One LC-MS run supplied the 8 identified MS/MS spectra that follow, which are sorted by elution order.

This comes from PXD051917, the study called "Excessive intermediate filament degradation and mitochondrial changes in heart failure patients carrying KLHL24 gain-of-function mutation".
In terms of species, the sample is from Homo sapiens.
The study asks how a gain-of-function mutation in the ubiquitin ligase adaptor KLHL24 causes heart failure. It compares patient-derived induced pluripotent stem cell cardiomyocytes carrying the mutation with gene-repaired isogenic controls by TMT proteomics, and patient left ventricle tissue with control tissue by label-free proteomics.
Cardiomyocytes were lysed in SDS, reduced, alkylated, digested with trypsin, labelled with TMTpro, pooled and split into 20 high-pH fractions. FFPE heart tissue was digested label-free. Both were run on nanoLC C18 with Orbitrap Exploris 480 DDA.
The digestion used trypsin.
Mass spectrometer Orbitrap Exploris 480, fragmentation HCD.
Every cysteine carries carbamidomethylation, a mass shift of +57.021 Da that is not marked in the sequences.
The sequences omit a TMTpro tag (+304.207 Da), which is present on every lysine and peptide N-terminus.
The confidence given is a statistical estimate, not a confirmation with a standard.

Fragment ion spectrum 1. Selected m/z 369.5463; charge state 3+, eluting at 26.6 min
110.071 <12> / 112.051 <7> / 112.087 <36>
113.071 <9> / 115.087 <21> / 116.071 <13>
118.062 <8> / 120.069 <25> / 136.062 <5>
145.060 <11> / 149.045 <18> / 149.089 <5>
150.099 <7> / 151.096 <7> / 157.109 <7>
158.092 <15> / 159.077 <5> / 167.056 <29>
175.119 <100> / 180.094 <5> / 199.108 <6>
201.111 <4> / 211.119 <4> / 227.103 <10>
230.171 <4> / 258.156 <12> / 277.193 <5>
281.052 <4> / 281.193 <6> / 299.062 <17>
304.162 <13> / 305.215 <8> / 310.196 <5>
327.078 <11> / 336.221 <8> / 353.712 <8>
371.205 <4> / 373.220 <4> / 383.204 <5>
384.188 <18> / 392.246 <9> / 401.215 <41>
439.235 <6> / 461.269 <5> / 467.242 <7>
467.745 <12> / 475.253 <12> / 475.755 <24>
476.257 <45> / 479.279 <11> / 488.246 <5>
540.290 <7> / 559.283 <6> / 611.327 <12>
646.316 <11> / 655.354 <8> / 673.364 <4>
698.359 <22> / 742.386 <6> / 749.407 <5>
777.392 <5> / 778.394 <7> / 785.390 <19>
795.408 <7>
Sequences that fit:
1) RSASPER, 99%
Modified residues: only the fixed ones | Chemical formula: C39[13C]7H80N14[15N]2O15
Fragment assignments: 175.119 = y1; 304.162 = y2; 401.215 = y3; 201.111 = y3++; 488.246 = y4; 559.283 = y5; 646.316 = y6; 310.196 = b3++; 353.712 = b4++; 157.109 = y1-H2O; 158.092 = y1-NH3; 383.204 = y3-H2O; 384.188 = y3-NH3; 112.087 = immonium R-NH3; 305.215 = cleaved tag

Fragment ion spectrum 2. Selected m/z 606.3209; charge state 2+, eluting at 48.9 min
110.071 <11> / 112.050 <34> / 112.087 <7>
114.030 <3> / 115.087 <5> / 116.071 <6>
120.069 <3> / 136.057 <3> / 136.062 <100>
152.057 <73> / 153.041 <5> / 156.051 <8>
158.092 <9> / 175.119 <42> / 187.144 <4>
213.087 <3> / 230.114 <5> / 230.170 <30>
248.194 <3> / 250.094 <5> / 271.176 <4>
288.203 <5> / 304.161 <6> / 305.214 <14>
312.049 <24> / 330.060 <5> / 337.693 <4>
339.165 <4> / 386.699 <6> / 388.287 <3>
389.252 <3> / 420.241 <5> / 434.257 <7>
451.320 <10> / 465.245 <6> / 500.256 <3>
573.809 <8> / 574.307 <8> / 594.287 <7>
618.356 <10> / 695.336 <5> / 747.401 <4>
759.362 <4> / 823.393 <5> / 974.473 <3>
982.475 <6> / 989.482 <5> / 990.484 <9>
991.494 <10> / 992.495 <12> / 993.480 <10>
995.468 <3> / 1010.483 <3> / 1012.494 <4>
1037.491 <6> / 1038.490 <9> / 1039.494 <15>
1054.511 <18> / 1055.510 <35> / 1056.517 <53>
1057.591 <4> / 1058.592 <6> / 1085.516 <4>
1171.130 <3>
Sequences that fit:
1) CETQTLR, 90%
Modified residues: only the fixed ones | Chemical formula: C43[13C]7H87N13[15N]2O17S
Fragment assignments: 175.119 = y1; 288.203 = y2; 389.252 = y3; 618.356 = y5; 747.401 = y6; 465.245 = b1; 594.287 = b2; 695.336 = b3; 823.393 = b4; 158.092 = y1-NH3; 271.176 = y2-NH3; 112.087 = immonium R-NH3; 305.214 = cleaved tag

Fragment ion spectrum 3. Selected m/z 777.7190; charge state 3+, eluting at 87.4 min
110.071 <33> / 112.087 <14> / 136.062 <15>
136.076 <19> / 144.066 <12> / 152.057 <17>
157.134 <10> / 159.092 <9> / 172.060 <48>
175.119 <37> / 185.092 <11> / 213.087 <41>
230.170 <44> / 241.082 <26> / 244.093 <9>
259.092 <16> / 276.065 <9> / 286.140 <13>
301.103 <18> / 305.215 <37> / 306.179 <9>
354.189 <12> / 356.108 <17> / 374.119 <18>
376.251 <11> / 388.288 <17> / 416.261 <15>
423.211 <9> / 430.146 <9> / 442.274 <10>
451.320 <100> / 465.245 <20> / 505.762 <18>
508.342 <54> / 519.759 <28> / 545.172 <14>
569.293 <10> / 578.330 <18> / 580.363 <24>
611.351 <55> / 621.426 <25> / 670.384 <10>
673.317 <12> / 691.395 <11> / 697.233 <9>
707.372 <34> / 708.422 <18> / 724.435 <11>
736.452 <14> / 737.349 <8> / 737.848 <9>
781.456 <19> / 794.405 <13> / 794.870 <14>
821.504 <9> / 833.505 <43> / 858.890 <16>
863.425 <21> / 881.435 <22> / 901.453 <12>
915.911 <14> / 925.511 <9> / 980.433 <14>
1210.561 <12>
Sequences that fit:
1) CLESSVDDAGCPDLGK, 99%
Modified residues: only the fixed ones | Chemical formula: C84[13C]14H161N21[15N]4O35S2
Fragment assignments: 451.320 = y1; 508.342 = y2; 621.426 = y3; 736.452 = y4; 833.505 = y5; 465.245 = b1; 578.330 = b2; 707.372 = b3; 794.405 = b4; 881.435 = b5; 1210.561 = b8; 863.425 = b5-H2O; 244.093 = internal DAG; 286.140 = internal DLG; 305.215 = cleaved tag

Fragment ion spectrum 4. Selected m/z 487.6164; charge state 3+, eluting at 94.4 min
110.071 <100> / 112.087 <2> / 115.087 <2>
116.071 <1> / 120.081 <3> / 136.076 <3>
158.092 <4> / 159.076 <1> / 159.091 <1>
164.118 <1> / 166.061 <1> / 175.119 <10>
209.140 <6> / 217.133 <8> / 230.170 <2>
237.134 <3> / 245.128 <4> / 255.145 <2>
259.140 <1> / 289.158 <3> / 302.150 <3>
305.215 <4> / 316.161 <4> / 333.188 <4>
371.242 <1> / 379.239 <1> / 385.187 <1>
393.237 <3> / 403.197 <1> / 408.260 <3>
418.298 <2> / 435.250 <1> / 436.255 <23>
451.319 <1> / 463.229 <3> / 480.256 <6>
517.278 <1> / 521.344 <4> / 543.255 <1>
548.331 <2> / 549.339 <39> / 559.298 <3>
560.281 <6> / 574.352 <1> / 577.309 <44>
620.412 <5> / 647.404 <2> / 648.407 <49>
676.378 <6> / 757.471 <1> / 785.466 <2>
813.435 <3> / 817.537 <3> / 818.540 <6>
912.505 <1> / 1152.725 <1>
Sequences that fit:
1) MIVHVPFGTR, 99%
Modified residues: only the fixed ones | Chemical formula: C61[13C]7H110N16[15N]2O15S
Fragment assignments: 175.119 = y1; 333.188 = y3; 480.256 = y4; 577.309 = y5; 289.158 = y5++; 676.378 = y6; 813.435 = y7; 912.505 = y8; 436.255 = b1; 549.339 = b2; 648.407 = b3; 785.466 = b4; 393.237 = b4++; 158.092 = y1-NH3; 259.140 = y2-NH3; 316.161 = y3-NH3; 463.229 = y4-NH3; 559.298 = y5-H2O; 560.281 = y5-NH3; 408.260 = a1; 521.344 = a2; 620.412 = a3; 757.471 = a4; 159.076 = internal GT; 209.140 = internal VH-CO; 217.133 = internal PF-CO; 237.134 = internal VH; 245.128 = internal PF; 302.150 = internal PFG; 403.197 = internal PFGT; 110.071 = immonium H; 112.087 = immonium R-NH3; 120.081 = immonium F; 305.215 = cleaved tag

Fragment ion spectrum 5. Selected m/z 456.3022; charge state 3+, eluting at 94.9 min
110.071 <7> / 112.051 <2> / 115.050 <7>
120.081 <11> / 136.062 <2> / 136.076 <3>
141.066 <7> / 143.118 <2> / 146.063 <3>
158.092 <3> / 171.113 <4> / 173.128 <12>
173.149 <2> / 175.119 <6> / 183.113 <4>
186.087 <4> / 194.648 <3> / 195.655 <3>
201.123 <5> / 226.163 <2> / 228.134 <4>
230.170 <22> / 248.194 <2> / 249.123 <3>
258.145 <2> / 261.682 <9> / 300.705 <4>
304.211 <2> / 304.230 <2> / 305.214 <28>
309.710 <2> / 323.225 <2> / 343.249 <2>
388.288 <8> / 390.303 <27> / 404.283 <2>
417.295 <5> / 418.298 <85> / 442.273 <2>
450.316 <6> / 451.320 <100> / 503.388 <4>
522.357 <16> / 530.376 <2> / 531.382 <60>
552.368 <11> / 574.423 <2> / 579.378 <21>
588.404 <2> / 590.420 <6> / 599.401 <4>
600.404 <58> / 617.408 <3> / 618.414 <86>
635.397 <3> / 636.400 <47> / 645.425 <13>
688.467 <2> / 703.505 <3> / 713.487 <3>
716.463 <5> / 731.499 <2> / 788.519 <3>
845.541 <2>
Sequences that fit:
1) IISIGGAK, 85%
2) LISIGGAK, 10%
The I/L forms fit the peaks equally well.
Modified residues: only the fixed ones | Chemical formula: C50[13C]14H113N11[15N]4O16
Fragment assignments (best match): 451.320 = y1; 226.163 = y1++; 522.357 = y2; 261.682 = y2++; 579.378 = y3; 636.400 = y4; 418.298 = b1; 531.382 = b2; 618.414 = b3; 731.499 = b4; 788.519 = b5; 845.541 = b6; 600.404 = b3-H2O; 713.487 = b4-H2O; 390.303 = a1; 503.388 = a2; 590.420 = a3; 703.505 = a4; 115.050 = internal GG; 143.118 = internal IG-CO; 171.113 = internal IG; 173.128 = internal IS-CO; 183.113 = internal IS-H2O; 186.087 = internal GGA; 201.123 = internal IS; 228.134 = internal IGG; 258.145 = internal SIG; 305.214 = cleaved tag

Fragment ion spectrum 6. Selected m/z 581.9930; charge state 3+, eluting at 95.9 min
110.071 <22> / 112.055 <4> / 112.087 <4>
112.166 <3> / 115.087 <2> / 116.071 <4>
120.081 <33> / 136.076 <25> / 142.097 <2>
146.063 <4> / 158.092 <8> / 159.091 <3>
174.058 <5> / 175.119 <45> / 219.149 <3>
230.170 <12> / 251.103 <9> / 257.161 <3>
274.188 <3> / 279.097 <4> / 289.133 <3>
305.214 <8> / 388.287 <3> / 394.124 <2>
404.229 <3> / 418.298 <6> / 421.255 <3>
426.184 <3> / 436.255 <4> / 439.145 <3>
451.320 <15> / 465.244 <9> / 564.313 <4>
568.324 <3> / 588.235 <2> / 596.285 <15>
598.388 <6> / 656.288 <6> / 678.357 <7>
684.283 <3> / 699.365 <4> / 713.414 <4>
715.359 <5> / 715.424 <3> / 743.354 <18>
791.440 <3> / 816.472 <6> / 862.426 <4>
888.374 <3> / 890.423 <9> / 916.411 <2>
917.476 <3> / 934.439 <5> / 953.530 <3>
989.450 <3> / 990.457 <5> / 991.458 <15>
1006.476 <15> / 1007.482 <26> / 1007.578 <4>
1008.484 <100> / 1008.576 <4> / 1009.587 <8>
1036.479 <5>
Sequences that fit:
1) MQNLHTLWLQR, 99%
Modified residues: only the fixed ones | Chemical formula: C72[13C]7H127N21[15N]2O19S
Fragment assignments: 175.119 = y1; 715.424 = y5; 816.472 = y6; 953.530 = y7; 436.255 = b1; 564.313 = b2; 678.357 = b3; 791.440 = b4; 158.092 = y1-NH3; 110.071 = immonium H; 112.087 = immonium R-NH3; 159.091 = immonium W; 305.214 = cleaved tag

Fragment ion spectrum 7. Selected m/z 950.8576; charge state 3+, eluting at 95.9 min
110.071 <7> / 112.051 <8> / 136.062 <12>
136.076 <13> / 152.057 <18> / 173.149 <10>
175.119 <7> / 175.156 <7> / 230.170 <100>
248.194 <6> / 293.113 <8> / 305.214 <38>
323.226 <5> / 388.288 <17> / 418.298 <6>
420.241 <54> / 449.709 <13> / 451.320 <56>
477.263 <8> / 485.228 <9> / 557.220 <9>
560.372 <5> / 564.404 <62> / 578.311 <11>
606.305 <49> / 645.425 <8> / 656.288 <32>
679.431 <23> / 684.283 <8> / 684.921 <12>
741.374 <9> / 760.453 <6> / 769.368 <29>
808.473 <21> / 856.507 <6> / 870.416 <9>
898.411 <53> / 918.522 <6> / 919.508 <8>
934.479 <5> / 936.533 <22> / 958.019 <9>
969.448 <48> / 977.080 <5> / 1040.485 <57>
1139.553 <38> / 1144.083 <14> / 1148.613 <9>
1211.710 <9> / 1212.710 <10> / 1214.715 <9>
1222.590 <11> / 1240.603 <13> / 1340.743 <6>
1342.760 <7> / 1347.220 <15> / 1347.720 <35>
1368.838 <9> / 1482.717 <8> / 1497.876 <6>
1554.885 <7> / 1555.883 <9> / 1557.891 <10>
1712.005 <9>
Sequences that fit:
1) DGEYEAAVTLEKQEDLK, 99%
Modified residues: only the fixed ones | Chemical formula: C107[13C]21H207N23[15N]6O42
Fragment assignments: 451.320 = y1; 564.404 = y2; 679.431 = y3; 808.473 = y4; 936.533 = y5; 1368.838 = y6; 684.921 = y6++; 1497.876 = y7; 1712.005 = y9; 856.507 = y9++; 977.080 = y12++; 420.241 = b1; 477.263 = b2; 606.305 = b3; 769.368 = b4; 898.411 = b5; 969.448 = b6; 1040.485 = b7; 1139.553 = b8; 1240.603 = b9; 1482.717 = b11; 958.019 = b12++; 1144.083 = b15++; 918.522 = y5-H2O; 919.508 = y5-NH3; 1222.590 = b9-H2O; 578.311 = a3; 741.374 = a4; 870.416 = a5; 293.113 = internal EY; 136.076 = immonium Y; 305.214 = cleaved tag

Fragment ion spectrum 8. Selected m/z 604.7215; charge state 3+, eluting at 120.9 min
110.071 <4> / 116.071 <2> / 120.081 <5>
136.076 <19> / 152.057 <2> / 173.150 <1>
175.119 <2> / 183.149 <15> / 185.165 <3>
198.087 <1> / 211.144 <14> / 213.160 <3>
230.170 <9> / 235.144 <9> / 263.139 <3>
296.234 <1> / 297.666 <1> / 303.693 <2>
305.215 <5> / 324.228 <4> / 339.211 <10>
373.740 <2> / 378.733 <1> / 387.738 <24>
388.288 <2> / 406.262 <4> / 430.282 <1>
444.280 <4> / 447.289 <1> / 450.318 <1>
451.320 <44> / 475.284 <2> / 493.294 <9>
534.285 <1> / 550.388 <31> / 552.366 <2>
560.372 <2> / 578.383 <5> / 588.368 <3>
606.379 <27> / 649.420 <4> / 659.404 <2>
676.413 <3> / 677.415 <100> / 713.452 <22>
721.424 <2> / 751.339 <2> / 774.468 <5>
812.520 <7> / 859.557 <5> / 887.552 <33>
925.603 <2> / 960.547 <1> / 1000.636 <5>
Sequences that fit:
1) TSLAPIIVYVK, 99%
Modified residues: only the fixed ones | Chemical formula: C74[13C]14H148N14[15N]4O21
Fragment assignments: 451.320 = y1; 550.388 = y2; 713.452 = y3; 812.520 = y4; 925.603 = y5; 406.262 = b1; 493.294 = b2; 606.379 = b3; 677.415 = b4; 774.468 = b5; 887.552 = b6; 1000.636 = b7; 475.284 = b2-H2O; 588.368 = b3-H2O; 659.404 = b4-H2O; 578.383 = a3; 649.420 = a4; 859.557 = a6; 183.149 = internal PI-CO; 185.165 = internal IV-CO; 211.144 = internal PI; 213.160 = internal IV; 235.144 = internal VY-CO; 263.139 = internal VY; 324.228 = internal PII; 136.076 = immonium Y; 305.215 = cleaved tag